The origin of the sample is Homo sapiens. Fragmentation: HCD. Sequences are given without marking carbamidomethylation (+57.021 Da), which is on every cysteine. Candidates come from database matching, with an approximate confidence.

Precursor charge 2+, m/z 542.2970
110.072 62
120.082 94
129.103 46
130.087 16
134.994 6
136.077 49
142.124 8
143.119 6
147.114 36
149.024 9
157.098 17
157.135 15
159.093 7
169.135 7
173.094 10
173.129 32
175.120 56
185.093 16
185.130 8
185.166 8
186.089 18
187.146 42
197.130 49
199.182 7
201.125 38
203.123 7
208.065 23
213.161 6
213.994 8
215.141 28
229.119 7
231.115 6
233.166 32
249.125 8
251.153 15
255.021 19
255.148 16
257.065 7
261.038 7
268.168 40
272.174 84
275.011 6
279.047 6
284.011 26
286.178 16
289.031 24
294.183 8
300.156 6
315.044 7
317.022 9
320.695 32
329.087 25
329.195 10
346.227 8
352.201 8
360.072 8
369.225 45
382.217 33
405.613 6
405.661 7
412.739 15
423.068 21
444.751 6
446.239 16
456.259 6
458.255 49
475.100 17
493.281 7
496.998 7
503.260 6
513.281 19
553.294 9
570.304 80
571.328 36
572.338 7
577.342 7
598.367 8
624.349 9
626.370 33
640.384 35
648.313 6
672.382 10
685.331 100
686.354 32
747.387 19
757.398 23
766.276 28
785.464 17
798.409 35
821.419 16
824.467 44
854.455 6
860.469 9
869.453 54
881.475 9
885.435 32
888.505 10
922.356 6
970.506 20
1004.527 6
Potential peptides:
1) LTALDGGSPPR | confident, 99%
Mass error: +6.8 ppm
Explained intensity: 33%
Bond coverage: 10 of 10
Fragment assignments:
175.120,y1
272.174,y2
369.225,y3
456.259,y4
513.281,y5
570.304,y6
685.331,y7
798.409,y8
869.453,y9
970.506,y10
215.141,b2
286.178,b3
255.148,y2-17
352.201,y3-17
197.130,b2-18
268.168,b3-18
187.146,a2
300.156,int(ALD)